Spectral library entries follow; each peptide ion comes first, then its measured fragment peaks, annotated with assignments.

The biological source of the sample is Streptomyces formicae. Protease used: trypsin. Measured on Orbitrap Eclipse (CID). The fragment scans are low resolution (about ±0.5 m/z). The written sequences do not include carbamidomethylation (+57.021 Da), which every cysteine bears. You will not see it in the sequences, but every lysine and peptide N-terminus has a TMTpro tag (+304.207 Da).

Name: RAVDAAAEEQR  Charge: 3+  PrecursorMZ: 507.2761
185.15 ... 8
230.17 ... 7
303.12 ... 46 "y2"
304.13 ... 6
305.21 ... 9
360.24 ... 11
373.73 ... 88 "b4 2+"
374.23 ... 22
400.72 ... 6
432.20 ... 11 "y3"
444.76 ... 6 "b6 2+"
463.12 ... 11
472.28 ... 14
480.26 ... 10 "b7 2+"
485.25 ... 6
489.24 ... 34
490.28 ... 9
492.37 ... 6
498.27 ... 26
498.79 ... 7
501.08 ... 8
501.58 ... 14 "precursor-H2O 3+"
544.82 ... 30 "b8 2+"
545.37 ... 9
595.31 ... 9
609.34 ... 100 "b9 2+"
609.87 ... 28
632.27 ... 7 "y5"
673.35 ... 14 "b10 2+"
673.91 ... 6
680.26 ... 20
680.83 ... 12
681.33 ... 9
681.86 ... 18
682.33 ... 21
682.83 ... 25
683.40 ... 20
703.35 ... 7 "y6"
774.43 ... 44 "y7"
775.36 ... 13 "y7 13C"
Confidence: almost certain

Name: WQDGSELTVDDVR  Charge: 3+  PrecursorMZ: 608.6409
274.15 ... 25 "y2"
430.94 ... 10
453.32 ... 18
454.30 ... 11
495.21 ... 22 "b6-H2O 2+"
495.82 ... 13
504.24 ... 35 "y4"
505.13 ... 23
507.17 ... 14
507.72 ... 100
508.24 ... 17
536.19 ... 15
542.74 ... 17
543.23 ... 99
543.81 ... 20
552.27 ... 12
560.73 ... 30 "b7 2+"
561.34 ... 32
585.18 ... 30
596.60 ... 11
596.98 ... 25
597.34 ... 20
599.64 ... 15
600.06 ... 15
603.29 ... 22 "y5 or y11 2+"
652.31 ... 49
661.36 ... 10
704.40 ... 40 "y6"
705.35 ... 22 "y6 13C"
763.38 ... 26 "a4"
764.31 ... 27
767.33 ... 34
817.38 ... 12 "y7"
818.44 ... 13
877.47 ... 44
878.51 ... 11
1007.47 ... 15 "b6"
1008.48 ... 13
1056.62 ... 14
1059.71 ... 15
Confidence: almost certain

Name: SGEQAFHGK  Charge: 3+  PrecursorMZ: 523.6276
289.60 ... 4 "b3 2+"
323.14 ... 60 "y3 2+"
323.65 ... 10
353.64 ... 12 "b4 2+"
379.21 ... 5
389.14 ... 13 "b5 2+"
389.67 ... 5
396.72 ... 17 "y4 2+"
432.22 ... 7
451.33 ... 16 "y1"
487.32 ... 6 "y6-H2O 2+"
487.80 ... 7
496.25 ... 10 "y6 2+"
507.34 ... 4
508.33 ... 100 "y2"
509.30 ... 15 "y2 13C"
517.53 ... 12
517.92 ... 15 "precursor-H2O 3+"
531.25 ... 9 "b7 2+"
531.79 ... 4
559.75 ... 11 "b8 2+"
560.23 ... 5
568.71 ... 4
578.26 ... 18 "b3"
645.38 ... 34 "y3"
646.36 ... 7 "y3 13C"
670.32 ... 6
704.81 ... 29
705.34 ... 12
705.79 ... 14
706.31 ... 33 "b4"
706.79 ... 33
707.31 ... 49
707.81 ... 40
708.38 ... 11
777.40 ... 37 "b5"
778.36 ... 8 "b5 13C"
792.47 ... 4 "y4"
924.45 ... 60 "b6"
925.45 ... 20 "b6 13C"
Confidence: almost certain

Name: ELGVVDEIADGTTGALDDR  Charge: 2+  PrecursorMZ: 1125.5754
434.30 ... 3 "b1"
547.38 ... 4 "b2"
589.38 ... 1 "y5"
604.36 ... 3 "b3"
646.25 ... 3 "y6"
703.46 ... 9 "b4"
802.51 ... 6 "b5"
887.55 ... 1
905.44 ... 44 "y9"
906.32 ... 7 "y9 13C"
917.52 ... 21 "b6"
918.57 ... 1 "b6 13C"
978.42 ... 21
1004.44 ... 100
1005.08 ... 2
1005.45 ... 3
1020.42 ... 4 "y10"
1046.53 ... 6 "b7"
1091.51 ... 8 "y11"
1092.38 ... 1 "y11 13C"
1094.56 ... 2
1107.45 ... 2
1159.61 ... 7 "b8"
1204.58 ... 4 "y12"
1230.61 ... 3 "b9"
1231.85 ... 1
1315.65 ... 2 "y13-H2O"
1333.62 ... 16 "y13"
1334.55 ... 4 "y13 13C"
1345.72 ... 35 "b10"
1346.65 ... 8 "b10 13C"
1448.63 ... 8 "y14"
1503.80 ... 2 "b12"
1547.64 ... 7 "y15"
1548.57 ... 2 "y15 13C"
1703.77 ... 6 "y17"
1704.94 ... 2
1816.86 ... 6 "y18"
1817.85 ... 2 "y18 13C"
1960.95 ... 7 "b17"
Confidence: almost certain

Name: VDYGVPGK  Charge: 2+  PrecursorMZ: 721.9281
404.30 ... 11 "b1"
451.29 ... 11 "y1"
519.33 ... 26 "b2"
579.33 ... 9
605.39 ... 100 "y3"
606.36 ... 9 "y3 13C"
661.93 ... 9
669.38 ... 8
671.38 ... 10
671.92 ... 10
673.13 ... 14
673.57 ... 7
677.26 ... 17
677.64 ... 9
682.41 ... 11 "b3"
686.52 ... 8 "y4-H2O"
687.02 ... 21
695.45 ... 9
695.78 ... 8
704.30 ... 14
705.35 ... 6
706.54 ... 9
709.78 ... 18
710.41 ... 18
712.89 ... 22 "precursor-H2O 2+"
761.45 ... 9 "y5"
810.45 ... 7 "a5"
838.49 ... 83 "b5"
839.42 ... 11 "b5 13C"
924.56 ... 28 "y6"
944.46 ... 7
1039.53 ... 17 "y7"
1213.70 ... 7
1281.71 ... 7
1282.68 ... 24
1284.73 ... 10
1285.75 ... 17
1286.65 ... 15
1287.68 ... 18
1288.72 ... 12
Confidence: almost certain